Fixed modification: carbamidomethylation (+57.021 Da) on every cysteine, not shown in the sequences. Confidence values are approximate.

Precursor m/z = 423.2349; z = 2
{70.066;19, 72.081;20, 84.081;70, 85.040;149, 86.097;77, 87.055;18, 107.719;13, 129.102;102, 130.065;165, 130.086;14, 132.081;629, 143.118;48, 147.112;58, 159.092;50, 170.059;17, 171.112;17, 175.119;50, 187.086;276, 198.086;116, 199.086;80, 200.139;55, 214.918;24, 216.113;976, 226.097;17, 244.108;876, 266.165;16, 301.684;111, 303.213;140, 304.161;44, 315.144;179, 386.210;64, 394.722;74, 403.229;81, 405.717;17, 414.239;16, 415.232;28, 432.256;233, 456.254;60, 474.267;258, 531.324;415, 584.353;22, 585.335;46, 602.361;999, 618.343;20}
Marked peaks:
mz,ion
147.112,y1 +K
303.213,y2 +R
432.256,y3 +E
531.324,y4 +V
266.165,y4(2+)
602.361,y5 +A
301.684,y5(2+)
394.722,y6(2+) +W
244.108,b2 +GW
315.144,b3 +A
129.102,y1-H2O
130.086,y1-NH3
415.232,y3-NH3
584.353,y5-H2O
585.335,y5-NH3
386.210,y6-NH3(2+)
226.097,b2-H2O
216.113,a2
143.118,int(AV-CO)
171.112,int(AV)
456.254,int(AVER)
72.081,immonium V
84.081,immonium K-NH3
159.092,immonium W
Peptide call: GWAVERK
Conf.: 99%
Precursor error: -0.3 ppm | Matched intensity: 69% | Cleavages seen: 6 of 6 | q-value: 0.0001 | Measured neutral mass: 844.455 Da

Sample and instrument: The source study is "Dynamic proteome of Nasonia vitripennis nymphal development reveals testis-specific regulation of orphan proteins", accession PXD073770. Origin (species): Nasonia vitripennis. Tissues crushed in liquid nitrogen, lysed in PBS with 0.1% SDS and protease inhibitors; 15 µg short-run SDS-PAGE, single band in-gel reduced, alkylated, trypsin-digested; label-free nanoLC-MS/MS on Q Exactive HF. The proteins were cleaved with trypsin. The measurements were made on Q Exactive HF.